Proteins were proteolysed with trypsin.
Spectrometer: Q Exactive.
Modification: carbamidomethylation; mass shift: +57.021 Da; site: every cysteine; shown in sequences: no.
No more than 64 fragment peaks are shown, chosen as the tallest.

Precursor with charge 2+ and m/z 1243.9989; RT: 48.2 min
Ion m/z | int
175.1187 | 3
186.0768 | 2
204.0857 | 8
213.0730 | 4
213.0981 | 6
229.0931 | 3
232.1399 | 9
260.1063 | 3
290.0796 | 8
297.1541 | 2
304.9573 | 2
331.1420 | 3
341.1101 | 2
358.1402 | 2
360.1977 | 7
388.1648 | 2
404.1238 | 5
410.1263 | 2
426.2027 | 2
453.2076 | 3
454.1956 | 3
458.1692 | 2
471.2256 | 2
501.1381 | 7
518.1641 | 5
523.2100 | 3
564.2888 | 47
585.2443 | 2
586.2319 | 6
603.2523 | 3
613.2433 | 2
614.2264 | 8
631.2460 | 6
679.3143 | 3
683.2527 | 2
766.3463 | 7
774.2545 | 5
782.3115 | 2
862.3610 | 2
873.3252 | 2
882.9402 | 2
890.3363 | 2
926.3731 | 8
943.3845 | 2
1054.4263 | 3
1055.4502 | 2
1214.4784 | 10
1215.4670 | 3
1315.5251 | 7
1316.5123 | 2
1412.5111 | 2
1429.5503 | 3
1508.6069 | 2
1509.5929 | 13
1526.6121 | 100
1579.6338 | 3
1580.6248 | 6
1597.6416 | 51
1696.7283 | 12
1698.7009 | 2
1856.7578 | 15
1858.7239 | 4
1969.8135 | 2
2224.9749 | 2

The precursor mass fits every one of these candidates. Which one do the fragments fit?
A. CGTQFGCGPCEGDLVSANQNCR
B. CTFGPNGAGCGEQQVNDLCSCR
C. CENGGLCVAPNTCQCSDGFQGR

C

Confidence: very strong, 99%
Annotation:
  175.12 y1
  229.09 int NGG
  232.14 y2
  260.11 int CV
  290.08 b2
  331.14 int GLC
  360.20 y3
  388.16 int GGLC
  404.12 b3
  501.14 b5-NH3
  518.16 b5
  564.29 y5
  603.25 a6
  613.24 b6-H2O
  614.23 b6-NH3
  631.25 b6
  679.31 y6
  766.35 y7
  774.25 b7-NH3
  873.33 b8-NH3
  890.34 b8
  926.37 y8
  943.38 b9-H2O
  1054.43 y9
  1214.48 y10
  1315.53 y11
  1412.51 y12-NH3
  1429.55 y12
  1508.61 y13-H2O
  1509.59 y13-NH3
  1526.61 y13
  1579.63 y14-H2O
  1580.62 y14-NH3
  1597.64 y14
  1696.73 y15
  1856.76 y16
  1969.81 y17